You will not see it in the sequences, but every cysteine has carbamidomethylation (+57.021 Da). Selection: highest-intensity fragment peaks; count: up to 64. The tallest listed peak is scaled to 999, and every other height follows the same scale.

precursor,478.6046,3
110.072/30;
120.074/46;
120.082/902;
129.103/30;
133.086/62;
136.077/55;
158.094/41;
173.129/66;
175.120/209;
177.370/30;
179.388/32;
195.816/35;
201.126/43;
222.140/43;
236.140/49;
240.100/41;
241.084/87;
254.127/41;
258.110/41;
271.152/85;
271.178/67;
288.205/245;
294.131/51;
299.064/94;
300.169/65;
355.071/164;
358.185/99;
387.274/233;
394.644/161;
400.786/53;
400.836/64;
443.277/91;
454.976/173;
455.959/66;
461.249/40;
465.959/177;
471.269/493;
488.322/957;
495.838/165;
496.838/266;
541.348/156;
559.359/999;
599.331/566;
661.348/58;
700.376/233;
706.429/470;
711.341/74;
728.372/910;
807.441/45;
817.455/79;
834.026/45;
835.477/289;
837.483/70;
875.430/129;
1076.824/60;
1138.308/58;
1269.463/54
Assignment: (+43.01)-ARSLQEFATVLR (0.99)
Molecular formula: C62H104N20O19
Calculated monoisotopic mass: 1432.7787 Da
Protein: Rho GTPase-activating protein 26 (ARHGAP26, Q9UNA1)
Organism: Homo sapiens
Measured neutral mass: 1432.792 Da
Order not shown by the fragments: A1-R2
Peak assignments:
120.082  imm. F
158.094  y1-NH3
173.129  int(SL-CO)
175.120  y1
201.126  int(SL)
236.140  b4^2
240.100  int(QE-H2O)
254.127  b2-NH3
258.110  int(QE)
271.152  b2
271.178  y2-NH3
288.205  y2
300.169  b5^2
358.185  b3
387.274  y3
443.277  a4
471.269  b4
488.322  y4
541.348  y5-H2O
559.359  y5
599.331  b5
700.376  a6
706.429  y6
711.341  b6-NH3
728.372  b6
817.455  y7-H2O
835.477  y7

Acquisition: Species: Homo sapiens. The experiment used HCD for fragmentation.